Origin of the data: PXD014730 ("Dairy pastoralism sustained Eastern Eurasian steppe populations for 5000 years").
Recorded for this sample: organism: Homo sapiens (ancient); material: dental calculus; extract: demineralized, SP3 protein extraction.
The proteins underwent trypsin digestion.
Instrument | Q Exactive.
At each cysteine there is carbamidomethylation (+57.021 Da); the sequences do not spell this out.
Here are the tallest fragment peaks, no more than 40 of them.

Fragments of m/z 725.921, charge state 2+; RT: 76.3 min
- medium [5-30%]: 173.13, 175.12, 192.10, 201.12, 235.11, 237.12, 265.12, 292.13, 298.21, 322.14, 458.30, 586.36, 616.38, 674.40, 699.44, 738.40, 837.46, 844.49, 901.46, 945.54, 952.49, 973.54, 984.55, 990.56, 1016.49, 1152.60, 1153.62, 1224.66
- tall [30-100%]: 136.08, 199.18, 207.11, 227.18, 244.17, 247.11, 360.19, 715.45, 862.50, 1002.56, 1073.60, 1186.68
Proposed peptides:
  LLAYQYLQTLPK 99%
Modified residues: none; Molecular formula: C70H111N15O18; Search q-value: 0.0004; Precursor neutral mass: 1449.827 Da; Stretches of unproven order: T9-L10, P11-K12
Marked peaks: immonium Y = 136.08 | a2 = 199.18 | int. AY-28 = 207.11 | b2 = 227.18 | int. AY = 235.11 | y2 = 244.17 | int. YQ = 292.13 | b3 = 298.21 | y4 = 458.30 | y5 = 586.36 | y6 = 699.44 | y7-18 = 844.49 | y7 = 862.50 | y8-17 = 973.54 | y8 = 990.56 | y9 = 1153.62 | y10 = 1224.66